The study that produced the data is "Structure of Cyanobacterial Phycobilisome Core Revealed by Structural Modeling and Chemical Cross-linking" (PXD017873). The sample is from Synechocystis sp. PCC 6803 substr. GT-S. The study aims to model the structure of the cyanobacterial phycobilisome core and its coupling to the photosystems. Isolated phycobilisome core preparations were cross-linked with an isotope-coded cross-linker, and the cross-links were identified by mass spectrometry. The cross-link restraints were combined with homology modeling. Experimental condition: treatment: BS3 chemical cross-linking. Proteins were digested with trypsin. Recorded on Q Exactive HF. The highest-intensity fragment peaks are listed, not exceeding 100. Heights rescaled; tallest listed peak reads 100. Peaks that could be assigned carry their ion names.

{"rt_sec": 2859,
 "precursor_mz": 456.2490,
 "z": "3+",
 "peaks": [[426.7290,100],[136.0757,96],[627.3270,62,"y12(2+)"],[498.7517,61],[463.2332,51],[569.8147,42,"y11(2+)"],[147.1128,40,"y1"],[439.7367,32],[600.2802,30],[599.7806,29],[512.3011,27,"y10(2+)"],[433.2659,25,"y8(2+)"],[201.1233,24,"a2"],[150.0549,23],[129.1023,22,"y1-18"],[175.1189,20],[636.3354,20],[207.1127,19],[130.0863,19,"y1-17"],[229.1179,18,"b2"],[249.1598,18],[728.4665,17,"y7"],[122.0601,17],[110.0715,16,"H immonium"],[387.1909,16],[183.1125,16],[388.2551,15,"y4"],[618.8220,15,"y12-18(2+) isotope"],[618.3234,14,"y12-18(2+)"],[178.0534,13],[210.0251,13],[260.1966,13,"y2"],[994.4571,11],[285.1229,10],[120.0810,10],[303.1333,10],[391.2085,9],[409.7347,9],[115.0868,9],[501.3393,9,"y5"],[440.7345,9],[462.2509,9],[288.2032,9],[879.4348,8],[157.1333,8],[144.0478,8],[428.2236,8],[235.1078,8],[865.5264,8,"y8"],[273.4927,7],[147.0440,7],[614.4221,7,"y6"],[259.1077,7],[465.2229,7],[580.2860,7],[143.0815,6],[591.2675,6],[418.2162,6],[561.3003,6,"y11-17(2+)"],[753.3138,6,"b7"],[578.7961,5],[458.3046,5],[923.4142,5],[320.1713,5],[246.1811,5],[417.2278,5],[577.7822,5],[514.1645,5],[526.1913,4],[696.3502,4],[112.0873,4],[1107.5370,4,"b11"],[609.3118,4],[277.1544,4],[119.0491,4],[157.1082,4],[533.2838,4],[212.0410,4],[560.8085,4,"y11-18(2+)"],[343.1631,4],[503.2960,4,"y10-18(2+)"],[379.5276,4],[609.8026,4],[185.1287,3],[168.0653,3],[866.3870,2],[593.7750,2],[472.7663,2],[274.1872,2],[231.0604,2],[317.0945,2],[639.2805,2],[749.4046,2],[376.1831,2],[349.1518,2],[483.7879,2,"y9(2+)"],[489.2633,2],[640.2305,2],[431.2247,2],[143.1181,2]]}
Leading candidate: LDDGTHNLLGAIK (prob. 0.99)
Modifications: none; Molecular formula: C59H99N17O20; Theoretical neutral mass: 1365.7252 Da; Error: -0.0 ppm; Matched intensity: 32%; Bonds covered: 11 of 12; Species: Synechocystis sp.; Residues whose order the peaks leave open: G10-A11